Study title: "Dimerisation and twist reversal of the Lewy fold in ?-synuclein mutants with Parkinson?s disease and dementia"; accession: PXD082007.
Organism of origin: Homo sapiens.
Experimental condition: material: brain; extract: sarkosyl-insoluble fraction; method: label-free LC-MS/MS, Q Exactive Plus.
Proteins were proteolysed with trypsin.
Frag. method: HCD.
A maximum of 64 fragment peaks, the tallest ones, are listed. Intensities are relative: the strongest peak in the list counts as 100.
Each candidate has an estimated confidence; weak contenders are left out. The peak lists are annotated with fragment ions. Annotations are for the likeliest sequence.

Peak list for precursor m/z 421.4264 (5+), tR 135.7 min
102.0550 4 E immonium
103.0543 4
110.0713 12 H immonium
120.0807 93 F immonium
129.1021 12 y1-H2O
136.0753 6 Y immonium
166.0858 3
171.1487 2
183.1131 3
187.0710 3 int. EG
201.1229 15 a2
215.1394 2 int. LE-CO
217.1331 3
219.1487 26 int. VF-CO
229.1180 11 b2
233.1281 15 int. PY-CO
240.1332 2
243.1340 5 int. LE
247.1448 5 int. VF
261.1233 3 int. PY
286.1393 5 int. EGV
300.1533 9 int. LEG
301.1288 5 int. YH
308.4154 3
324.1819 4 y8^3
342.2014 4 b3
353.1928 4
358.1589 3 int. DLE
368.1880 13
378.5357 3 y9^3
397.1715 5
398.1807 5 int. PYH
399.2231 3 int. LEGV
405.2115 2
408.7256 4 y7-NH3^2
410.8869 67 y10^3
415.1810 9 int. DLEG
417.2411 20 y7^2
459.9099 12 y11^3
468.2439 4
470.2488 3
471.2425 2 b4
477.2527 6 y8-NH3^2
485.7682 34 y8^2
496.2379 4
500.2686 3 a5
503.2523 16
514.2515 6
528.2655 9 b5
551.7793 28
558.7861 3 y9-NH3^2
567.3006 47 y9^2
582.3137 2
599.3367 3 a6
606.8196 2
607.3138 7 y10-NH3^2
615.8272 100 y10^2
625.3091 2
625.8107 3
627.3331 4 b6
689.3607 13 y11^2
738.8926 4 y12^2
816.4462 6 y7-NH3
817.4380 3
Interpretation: LDLEGVVFPYHPRGGRYK
Est. probability: 99%
PTMs: none
Molecular formula: C98H147N27O25
Calculated monoisotopic mass: 2102.1061 Da
Precursor error: -5.0 ppm
Backbone bonds with an ion: 10 of 17
Neutral mass: 2102.096 Da
Residues whose order the peaks leave open: L1-D2, P12-K18